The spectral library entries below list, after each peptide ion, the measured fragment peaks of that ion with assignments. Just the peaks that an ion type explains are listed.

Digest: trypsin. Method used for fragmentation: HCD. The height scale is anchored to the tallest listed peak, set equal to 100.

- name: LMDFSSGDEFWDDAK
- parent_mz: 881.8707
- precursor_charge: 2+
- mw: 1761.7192
mz, int (%), ion
129.102, 18, y1-H2O
130.086, 28, y1-NH3
147.113, 33, y1
159.092, 19, imm(W)
201.123, 23, y2-NH3
217.137, 100, a2
218.151, 13, y2
245.131, 52, b2
332.124, 18, internal-DFS-H2O
333.177, 27, y3
350.137, 12, internal-DFS
360.159, 71, b3
448.203, 50, y4
634.283, 44, y5
781.349, 33, y6
910.401, 32, y7
1082.445, 37, y9
1169.474, 40, y10
1518.606, 45, y13
Confidence: confident, 99%

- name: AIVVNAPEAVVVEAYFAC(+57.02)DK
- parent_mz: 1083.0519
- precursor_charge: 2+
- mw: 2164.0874
mz, int (%), ion
157.134, 25, a2
185.129, 53, b2
284.197, 76, b3
285.156, 23, internal-VNA
298.139, 28, internal-APE
313.188, 18, internal-VVN
383.261, 14, b4
384.224, 17, internal-VVNA
397.208, 39, internal-PEAV
493.206, 23, y4
496.275, 12, internal-PEAVV
568.344, 25, b6
640.278, 35, y5
803.334, 18, y6
874.380, 31, y7
1003.416, 26, y8
1102.498, 29, y9
1201.574, 23, y10
1300.627, 16, y11
1597.756, 100, y14
1668.815, 21, y15
Confidence: confident, 99%

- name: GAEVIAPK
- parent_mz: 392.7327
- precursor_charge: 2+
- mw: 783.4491
mz, int (%), ion
70.066, 35, imm(P)
72.082, 9, imm(V)
84.045, 8, imm(E-H2O)
84.081, 11, imm(K-NH3)
86.097, 36, imm(L/I)
101.072, 100, a2
101.108, 3, imm(K)
102.056, 40, imm(E)
129.066, 72, b2
129.102, 14, y1-H2O
130.086, 6, y1-NH3
141.103, 3, internal-AP-CO
147.113, 19, y1
157.133, 1, internal-IA-CO
169.097, 5, internal-AP
173.092, 5, internal-AE-CO
185.129, 1, internal-IA
185.165, 3, internal-VI-CO
201.087, 6, internal-AE
201.124, 8, internal-EV-CO
211.107, 2, internal-EV-H2O
213.160, 3, internal-VI
214.647, 3, y4++
226.155, 14, y2-H2O
229.119, 9, internal-EV
230.113, 3, a3
244.166, 92, y2
258.109, 20, b3
284.197, 1, internal-VIA
297.195, 2, y3-H2O
300.155, 2, internal-AEV
315.203, 39, y3
324.192, 8, internal-EVI-H2O
329.182, 3, a4
342.203, 6, internal-EVI
357.177, 2, b4
413.239, 2, internal-AEVI
428.287, 19, y4
527.356, 18, y5
638.388, 5, y6-H2O
656.398, 15, y6
Confidence: confident, 99%

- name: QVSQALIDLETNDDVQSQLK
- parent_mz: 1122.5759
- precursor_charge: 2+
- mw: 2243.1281
mz, int (%), ion
185.129, 6, internal-AL
187.108, 4, internal-VS
198.088, 11, internal-SQ-H2O
200.103, 8, internal-QA
200.139, 32, a2
210.123, 9, b2-H2O
211.107, 9, b2-NH3
216.098, 49, internal-SQ
228.135, 28, b2
242.150, 5, internal-QL
260.197, 15, y2
287.136, 45, internal-SQA
297.156, 20, b3-H2O
298.140, 13, b3-NH3
313.188, 12, internal-QAL
315.166, 26, b3
329.182, 5, internal-SQL
343.162, 4, internal-DVQ
371.229, 9, y3-NH3
386.203, 10, internal-VSQA
400.220, 24, internal-SQAL
425.214, 12, b4-H2O
426.200, 33, b4-NH3
443.226, 12, b4
446.152, 9, internal-TNDD
475.288, 42, y4
496.250, 18, b5-H2O
497.237, 100, b5-NH3
514.260, 30, b5
585.339, 6, y5-H2O
586.324, 13, y5-NH3
599.347, 7, a6
603.345, 31, y5
609.336, 16, b6-H2O
610.326, 36, b6-NH3
627.343, 26, b6
702.416, 29, y6
722.422, 10, b7-H2O
723.409, 20, b7-NH3
740.429, 8, b7
800.417, 6, y7-NH3
817.440, 16, y7
837.441, 10, b8-H2O
855.452, 9, b8
932.468, 12, y8
1046.511, 21, y9
1114.065, 17, parent-NH3++
1147.558, 45, y10
1258.594, 8, y11-H2O
1259.601, 9, y11-H2O iso1
1276.607, 44, y11
1389.697, 43, y12
1486.696, 8, y13-H2O
1487.689, 17, y13-NH3
1504.715, 97, y13
1617.804, 51, y14
1618.798, 56, y14 iso1
1730.872, 29, y15
1731.887, 35, y15 iso1
1801.907, 19, y16
Confidence: confident, 99%